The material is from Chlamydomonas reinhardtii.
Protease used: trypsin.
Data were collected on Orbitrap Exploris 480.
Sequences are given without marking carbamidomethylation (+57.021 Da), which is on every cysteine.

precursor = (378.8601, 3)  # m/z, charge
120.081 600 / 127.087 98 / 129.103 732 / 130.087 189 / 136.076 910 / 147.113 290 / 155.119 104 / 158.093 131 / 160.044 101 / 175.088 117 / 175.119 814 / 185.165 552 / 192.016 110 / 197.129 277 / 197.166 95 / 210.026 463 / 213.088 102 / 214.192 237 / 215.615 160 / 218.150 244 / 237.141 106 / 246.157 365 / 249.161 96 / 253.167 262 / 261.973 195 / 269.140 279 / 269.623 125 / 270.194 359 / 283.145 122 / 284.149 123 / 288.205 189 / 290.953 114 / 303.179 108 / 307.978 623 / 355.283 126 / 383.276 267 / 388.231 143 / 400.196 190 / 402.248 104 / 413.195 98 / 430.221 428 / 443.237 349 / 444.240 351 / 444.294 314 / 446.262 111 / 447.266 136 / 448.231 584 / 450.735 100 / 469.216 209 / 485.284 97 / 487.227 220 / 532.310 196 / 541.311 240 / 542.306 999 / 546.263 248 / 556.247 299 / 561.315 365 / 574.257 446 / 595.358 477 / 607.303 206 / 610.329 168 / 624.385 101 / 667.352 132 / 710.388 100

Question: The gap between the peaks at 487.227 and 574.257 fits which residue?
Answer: The match is serine (S): gap 87.030, residue mass 87.032.

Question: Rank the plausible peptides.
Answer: RENSSLW[Oxidation]AR
How sure: fairly high, 90%

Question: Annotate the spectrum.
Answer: y_1 (175.119), y_3 (448.231), b_5 (574.257), y_3-H2O (430.221), y_4 (561.315), y_2 (246.157), b_5-H2O (556.247), a_5 (546.263), b_4 (487.227), b_4-H2O (469.216), b_3 (400.196), y_1-NH3 (158.093)

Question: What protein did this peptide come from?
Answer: Photosystem II protein D1 (psbA, P07753), residues 8 to 16.